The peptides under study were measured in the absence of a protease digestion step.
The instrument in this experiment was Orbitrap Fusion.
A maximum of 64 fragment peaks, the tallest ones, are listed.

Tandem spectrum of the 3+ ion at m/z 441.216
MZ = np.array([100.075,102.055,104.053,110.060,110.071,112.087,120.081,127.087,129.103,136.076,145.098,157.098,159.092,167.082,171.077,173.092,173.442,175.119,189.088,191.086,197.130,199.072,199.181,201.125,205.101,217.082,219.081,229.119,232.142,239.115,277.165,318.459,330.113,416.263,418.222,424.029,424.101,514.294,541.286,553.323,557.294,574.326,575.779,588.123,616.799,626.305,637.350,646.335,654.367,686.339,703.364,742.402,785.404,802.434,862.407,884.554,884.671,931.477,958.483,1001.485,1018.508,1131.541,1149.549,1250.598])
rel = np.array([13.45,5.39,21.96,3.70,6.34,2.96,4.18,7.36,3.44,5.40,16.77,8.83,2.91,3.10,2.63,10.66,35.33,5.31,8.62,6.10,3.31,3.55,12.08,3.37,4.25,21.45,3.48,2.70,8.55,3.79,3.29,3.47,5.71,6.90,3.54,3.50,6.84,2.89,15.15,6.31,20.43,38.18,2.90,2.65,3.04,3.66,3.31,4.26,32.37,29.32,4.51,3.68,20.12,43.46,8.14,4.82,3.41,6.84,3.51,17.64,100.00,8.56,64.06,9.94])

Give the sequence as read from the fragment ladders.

Given a precursor m/z of 441.216 and a charge of 3+, the neutral mass equals 1320.626 Da.

The y ions, taken from the C-terminus, build up from water plus a proton (19.018):
y1 175.119: +156.101 = R
y2 232.142: +57.023 = G
y4 574.326: +342.184 = tentatively R + W, order unknown
y5 703.364: +129.038 = E
y6 802.434: +99.070 = V
y7 931.477: +129.043 = E
y8 1018.508: +87.031 = S
y9 1149.549: +131.041 = M
y10 1250.598: +101.049 = T
Whole peptide (MH+) minus the last y ion: 71.04 = A

Combined: ATMSEVE[342.184]GR. These steps give only the mass of each gap.

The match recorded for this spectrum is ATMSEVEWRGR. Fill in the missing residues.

WR weighs 342.180, for the gap of 342.184.
Peptide mass: 1320.624 Da (calculated).

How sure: confident
Interpreted peaks: imm(E) (102.06), imm(M) (104.05), imm(R-NH3) (112.09), a2 (145.10), imm(W) (159.09), b2 (173.09), y1 (175.12), int(SE-CO) (189.09), int(MS-CO) (191.09), int(SE-H2O) (199.07), int(EV-CO) (201.13), int(SE) (217.08), int(MS) (219.08), int(EV) (229.12), y2 (232.14), y4-NH3 (557.29), y4 (574.33), y10-H2O^2+ (616.80), y5-NH3 (686.34), y5 (703.36), y6-NH3 (785.40), y6 (802.43), y7 (931.48), y8-NH3 (1001.49), y8 (1018.51), y9-H2O (1131.54), y9 (1149.55), y10 (1250.60)